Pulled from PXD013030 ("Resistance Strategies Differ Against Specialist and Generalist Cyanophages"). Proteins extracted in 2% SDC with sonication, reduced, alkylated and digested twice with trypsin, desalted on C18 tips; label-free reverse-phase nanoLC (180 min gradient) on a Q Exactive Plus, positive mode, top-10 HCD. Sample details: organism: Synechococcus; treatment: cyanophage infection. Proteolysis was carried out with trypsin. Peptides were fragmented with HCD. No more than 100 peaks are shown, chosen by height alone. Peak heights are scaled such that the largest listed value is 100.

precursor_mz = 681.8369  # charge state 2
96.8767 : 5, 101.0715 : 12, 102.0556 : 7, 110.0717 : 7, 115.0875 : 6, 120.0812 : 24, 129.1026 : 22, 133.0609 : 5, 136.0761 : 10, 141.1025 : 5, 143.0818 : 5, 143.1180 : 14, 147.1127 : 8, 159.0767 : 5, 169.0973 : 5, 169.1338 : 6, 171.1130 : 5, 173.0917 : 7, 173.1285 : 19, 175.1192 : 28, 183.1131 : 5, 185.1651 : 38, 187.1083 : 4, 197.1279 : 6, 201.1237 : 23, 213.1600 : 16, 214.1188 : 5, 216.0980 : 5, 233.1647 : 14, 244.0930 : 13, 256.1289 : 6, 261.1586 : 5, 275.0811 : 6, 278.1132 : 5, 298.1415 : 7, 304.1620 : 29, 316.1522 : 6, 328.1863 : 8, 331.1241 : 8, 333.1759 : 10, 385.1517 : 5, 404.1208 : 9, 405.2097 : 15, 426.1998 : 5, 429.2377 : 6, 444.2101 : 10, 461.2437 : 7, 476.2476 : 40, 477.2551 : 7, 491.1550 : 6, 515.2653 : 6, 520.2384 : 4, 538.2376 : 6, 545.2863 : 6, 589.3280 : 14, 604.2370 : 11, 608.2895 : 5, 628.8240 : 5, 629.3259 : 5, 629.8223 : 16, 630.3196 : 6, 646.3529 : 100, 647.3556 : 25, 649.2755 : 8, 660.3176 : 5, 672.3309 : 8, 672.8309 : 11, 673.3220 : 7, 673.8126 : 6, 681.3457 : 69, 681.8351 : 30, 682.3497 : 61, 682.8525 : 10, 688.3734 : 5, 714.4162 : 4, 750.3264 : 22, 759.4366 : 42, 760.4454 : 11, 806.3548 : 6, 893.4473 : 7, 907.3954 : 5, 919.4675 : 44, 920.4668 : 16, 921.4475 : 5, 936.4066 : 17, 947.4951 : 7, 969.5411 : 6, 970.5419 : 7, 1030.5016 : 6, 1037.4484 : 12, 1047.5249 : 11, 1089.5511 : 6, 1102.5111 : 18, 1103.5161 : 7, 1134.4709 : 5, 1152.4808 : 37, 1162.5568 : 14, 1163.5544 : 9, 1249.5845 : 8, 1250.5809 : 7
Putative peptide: LSDQC(+57.02)IGIATER (99%)
Chemical formula: C55H95N17O21S
Calculated monoisotopic mass: 1361.6609 Da
Bonds covered: 11 of 11
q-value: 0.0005
Measured neutral mass: 1361.659 Da
Termini: one end was not made by the enzyme
Residues whose order the peaks leave open: none
Peak annotations: y1 +R (175.12), y2 +E (304.16), y3 +T (405.21), y4 +A (476.25), y5 +I (589.33), y6 +G (646.35), y7 +I (759.44), y8 +C(+57.02) (919.47), y9 +Q (1047.52), y10 +D (1162.56), y11 +S (1249.58), b2 +LS (201.12), b3 +D (316.15), b4 +Q (444.21), b5 +C(+57.02) (604.24), y6-NH3 (629.33), y9-NH3 (1030.50), y9-H2O^2 (515.27), b2-H2O (183.11), b3-H2O (298.14), b4-H2O (426.20), a2 (173.13), p-H2O^2 (672.83), p-NH3^2 (673.32), p^2 (681.84), internal-IG-CO (143.12), internal-IG (171.11), internal-AT (173.09), internal-DQ-CO (216.10), internal-DQ (244.09), internal-SDQ (331.12), internal-DQC(+57.02) (404.12), internal-SDQC(+57.02) (491.16), imm. Q (101.07), imm. E (102.06), y4 M+1 (477.26), y6 M+1 (647.36), y7 M+1 (760.45), y8 M+1 (920.47), y10 M+1 (1163.55), y11 M+1 (1250.58)